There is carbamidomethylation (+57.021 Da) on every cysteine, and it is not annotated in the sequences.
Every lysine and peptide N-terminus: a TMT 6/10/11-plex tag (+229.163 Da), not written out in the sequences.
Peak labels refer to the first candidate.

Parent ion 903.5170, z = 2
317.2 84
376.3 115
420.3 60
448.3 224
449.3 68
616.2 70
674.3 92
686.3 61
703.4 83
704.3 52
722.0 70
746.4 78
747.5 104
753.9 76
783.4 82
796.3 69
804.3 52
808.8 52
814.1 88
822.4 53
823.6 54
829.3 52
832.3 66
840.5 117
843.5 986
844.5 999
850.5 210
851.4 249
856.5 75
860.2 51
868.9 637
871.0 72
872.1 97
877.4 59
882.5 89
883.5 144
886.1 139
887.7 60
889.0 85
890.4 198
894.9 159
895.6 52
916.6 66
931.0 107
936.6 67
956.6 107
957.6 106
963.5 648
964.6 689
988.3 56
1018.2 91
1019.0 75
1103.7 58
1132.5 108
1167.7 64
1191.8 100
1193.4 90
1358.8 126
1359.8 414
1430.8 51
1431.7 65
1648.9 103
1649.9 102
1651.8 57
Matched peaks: 376.3 y1, 746.4 y5, 843.5 y6, 956.6 y7, 1103.7 y8, 1358.8 y11, 317.2 b1, 448.3 b2, 616.2 b4, 703.4 b5, 850.5 b6, 963.5 b7, 1430.8 b12, 686.3 b5-NH3, 420.3 a2, 822.4 a6, 449.3 b2 M+1
Peptide call: SMPASFLPPSSVK
Confidence: very strong, 99%
Also possible: none
Chemical formula: C77[13C]8H138N16[15N]2O22S | Share of listed intensity explained: 32% | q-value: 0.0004 | Organism: Homo sapiens

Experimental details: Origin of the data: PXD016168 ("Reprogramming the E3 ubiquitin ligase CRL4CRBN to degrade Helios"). Sample species: Homo sapiens. Conditions of this sample: run type: fraction series; strain: Jurkat; material: cells; health: T-cell acute lymphoblastic leukemia cell line; time: 4 hours; tmt channels: vehicle (DMSO) x3, ALV1 1 µM, ALV2 1 µM; fraction: 7. Proteins were cut into peptides with trypsin. Setup: Orbitrap Fusion Lumos, CID. The fragment scans are low resolution (about ±0.5 m/z).